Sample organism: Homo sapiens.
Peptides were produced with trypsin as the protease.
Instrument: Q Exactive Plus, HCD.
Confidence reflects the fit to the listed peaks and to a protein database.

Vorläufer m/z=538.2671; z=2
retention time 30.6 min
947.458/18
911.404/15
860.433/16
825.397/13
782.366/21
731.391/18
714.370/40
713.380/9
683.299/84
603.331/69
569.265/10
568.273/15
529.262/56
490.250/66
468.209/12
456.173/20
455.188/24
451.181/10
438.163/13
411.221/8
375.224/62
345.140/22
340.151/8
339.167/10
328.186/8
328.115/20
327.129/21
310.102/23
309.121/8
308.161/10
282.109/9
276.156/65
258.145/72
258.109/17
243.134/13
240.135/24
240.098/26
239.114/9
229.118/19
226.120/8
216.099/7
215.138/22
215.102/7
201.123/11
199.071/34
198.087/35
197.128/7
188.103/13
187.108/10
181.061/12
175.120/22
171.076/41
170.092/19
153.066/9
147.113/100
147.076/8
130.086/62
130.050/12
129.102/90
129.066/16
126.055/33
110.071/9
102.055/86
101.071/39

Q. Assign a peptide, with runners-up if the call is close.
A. QSEQLDVEK
Estimated confidence: 99%

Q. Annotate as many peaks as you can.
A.
* 147.113 = y1
* 276.156 = y2
* 375.224 = y3
* 490.250 = y4
* 603.331 = y5
* 731.391 = y6
* 860.433 = y7
* 947.458 = y8
* 216.099 = b2
* 345.140 = b3
* 129.102 = y1-H2O
* 130.086 = y1-NH3
* 258.145 = y2-H2O
* 713.380 = y6-H2O
* 714.370 = y6-NH3
* 198.087 = b2-H2O
* 199.071 = b2-NH3
* 327.129 = b3-H2O
* 328.115 = b3-NH3
* 455.188 = b4-H2O
* 456.173 = b4-NH3
* 568.273 = b5-H2O
* 683.299 = b6-H2O
* 782.366 = b7-H2O
* 911.404 = b8-H2O
* 101.071 = a1
* 188.103 = a2
* 529.262 = precursor-H2O++
* 187.108 = internal-DV-CO
* 201.123 = internal-LD-CO
* 215.102 = internal-DV
* 229.118 = internal-LD
* 240.098 = internal-EQ-H2O
* 258.109 = internal-EQ
* 328.186 = internal-LDV
* 102.055 = Imm-E

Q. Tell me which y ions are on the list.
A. y1, y2, y3, y4, y5, y6, y7 and y8.

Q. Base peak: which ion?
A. The signal at m/z 147.113 is annotated y1: the last residue (K), charge 1+.

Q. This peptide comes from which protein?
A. GRIP and coiled-coil domain-containing protein 2 (GCC2, Q8IWJ2), residues 1029 to 1037.

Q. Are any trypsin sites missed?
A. Zero missed sites.